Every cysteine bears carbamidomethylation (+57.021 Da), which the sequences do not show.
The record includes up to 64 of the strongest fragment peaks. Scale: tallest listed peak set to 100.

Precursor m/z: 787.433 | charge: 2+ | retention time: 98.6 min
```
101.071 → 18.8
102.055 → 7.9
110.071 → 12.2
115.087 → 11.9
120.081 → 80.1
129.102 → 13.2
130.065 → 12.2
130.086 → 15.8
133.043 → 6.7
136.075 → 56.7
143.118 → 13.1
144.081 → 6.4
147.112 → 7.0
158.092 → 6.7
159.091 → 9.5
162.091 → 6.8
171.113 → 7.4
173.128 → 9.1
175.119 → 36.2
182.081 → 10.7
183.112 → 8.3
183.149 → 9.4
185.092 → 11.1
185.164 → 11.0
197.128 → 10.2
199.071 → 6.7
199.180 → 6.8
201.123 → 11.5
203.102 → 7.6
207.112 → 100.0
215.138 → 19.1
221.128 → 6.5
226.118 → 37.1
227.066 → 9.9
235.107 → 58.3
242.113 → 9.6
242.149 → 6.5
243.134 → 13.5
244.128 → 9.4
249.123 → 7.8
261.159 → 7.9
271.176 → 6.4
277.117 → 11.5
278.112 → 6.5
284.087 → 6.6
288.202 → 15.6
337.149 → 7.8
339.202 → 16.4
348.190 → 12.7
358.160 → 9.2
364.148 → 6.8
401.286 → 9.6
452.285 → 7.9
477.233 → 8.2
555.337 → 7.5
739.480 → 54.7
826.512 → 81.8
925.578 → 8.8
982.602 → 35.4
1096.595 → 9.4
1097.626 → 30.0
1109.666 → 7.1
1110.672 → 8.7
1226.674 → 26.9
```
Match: SFIEDGVSPQLIIR
Confidence: 0.99
Modified residues: none; Backbone bonds with an ion: 10 of 13; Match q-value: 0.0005; Observed mass: 1572.851 Da; Stretches of unproven order: S1-F2, P9-L11
Marked peaks:
```
101.071 → 18.8 immonium Q
102.055 → 7.9 immonium E
110.071 → 12.2 unknown
115.087 → 11.9 unknown
120.081 → 80.1 immonium F
129.102 → 13.2 unknown
130.065 → 12.2 unknown
130.086 → 15.8 unknown
133.043 → 6.7 unknown
136.075 → 56.7 unknown
143.118 → 13.1 unknown
144.081 → 6.4 unknown
147.112 → 7.0 unknown
158.092 → 6.7 y1-NH3
159.091 → 9.5 unknown
162.091 → 6.8 unknown
171.113 → 7.4 unknown
173.128 → 9.1 unknown
175.119 → 36.2 y1
182.081 → 10.7 unknown
183.112 → 8.3 unknown
183.149 → 9.4 unknown
185.092 → 11.1 internal SP
185.164 → 11.0 unknown
197.128 → 10.2 unknown
199.071 → 6.7 unknown
199.180 → 6.8 unknown
201.123 → 11.5 unknown
203.102 → 7.6 unknown
207.112 → 100.0 a2
215.138 → 19.1 internal IE-CO
221.128 → 6.5 unknown
226.118 → 37.1 internal PQ
227.066 → 9.9 unknown
235.107 → 58.3 b2
242.113 → 9.6 unknown
242.149 → 6.5 internal QL
243.134 → 13.5 internal IE
244.128 → 9.4 internal GVS
249.123 → 7.8 unknown
261.159 → 7.9 internal FI
271.176 → 6.4 y2-NH3
277.117 → 11.5 unknown
278.112 → 6.5 unknown
284.087 → 6.6 unknown
288.202 → 15.6 y2
337.149 → 7.8 unknown
339.202 → 16.4 internal PQL
348.190 → 12.7 b3
358.160 → 9.2 internal IED
364.148 → 6.8 unknown
401.286 → 9.6 y3
452.285 → 7.9 internal PQLI
477.233 → 8.2 b4
555.337 → 7.5 unknown
739.480 → 54.7 y6
826.512 → 81.8 y7
925.578 → 8.8 y8
982.602 → 35.4 y9
1096.595 → 9.4 unknown
1097.626 → 30.0 y10
1109.666 → 7.1 unknown
1110.672 → 8.7 unknown
1226.674 → 26.9 y11
```

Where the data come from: The specimen is from Brugia malayi. Conditions of this sample: material: microfilariae; time: microfilariae; treatment: PNGase F deglycosylation in 18O water; extract: total tryptic peptides (no enrichment). Digestion enzyme: trypsin. Instrument: Q Exactive (fragmentation by HCD).